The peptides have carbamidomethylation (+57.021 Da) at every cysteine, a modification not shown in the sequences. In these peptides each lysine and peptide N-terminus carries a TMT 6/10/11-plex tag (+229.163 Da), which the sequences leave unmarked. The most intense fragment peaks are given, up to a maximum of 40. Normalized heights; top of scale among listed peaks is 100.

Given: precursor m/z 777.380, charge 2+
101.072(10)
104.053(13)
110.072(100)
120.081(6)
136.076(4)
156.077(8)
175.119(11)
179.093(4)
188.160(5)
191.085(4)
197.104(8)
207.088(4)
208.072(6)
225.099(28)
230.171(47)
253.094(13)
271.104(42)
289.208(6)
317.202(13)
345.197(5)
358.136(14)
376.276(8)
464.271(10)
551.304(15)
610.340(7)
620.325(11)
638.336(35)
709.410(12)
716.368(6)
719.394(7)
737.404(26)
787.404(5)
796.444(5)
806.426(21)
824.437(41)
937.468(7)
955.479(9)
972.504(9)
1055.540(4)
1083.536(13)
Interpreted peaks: 271.104 y(2), 358.136 y(3), 317.202 b(1), 464.271 b(2), 551.304 b(3), 638.336 b(4), 737.404 b(5), 824.437 b(6), 955.479 b(7), 1083.536 b(8), 253.094 y(2)-18, 620.325 b(4)-18, 719.394 b(5)-18, 806.426 b(6)-18, 937.468 b(7)-18, 289.208 a(1), 610.340 a(4), 709.410 a(5), 796.444 a(6), 1055.540 a(8), 197.104 int. SH-28, 207.088 int. SH-18, 225.099 int. SH, 101.072 immonium Q, 104.053 immonium M, 110.072 immonium H, 120.081 immonium F, 230.171 tag ion
Proposed peptide: SFSSVSMQLSHD
Confidence: 0.99
Theoretical neutral mass: 1552.7394 Da
Share of listed intensity explained: 87%
Backbone bonds with an ion: 10 of 11
Measured neutral mass: 1552.745 Da

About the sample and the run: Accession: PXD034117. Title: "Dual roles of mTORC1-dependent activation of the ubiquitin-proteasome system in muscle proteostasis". Sample organism: Mus musculus. The sample: material: skeletal muscle. Proteins were proteolysed with trypsin. Run on Q Exactive HF.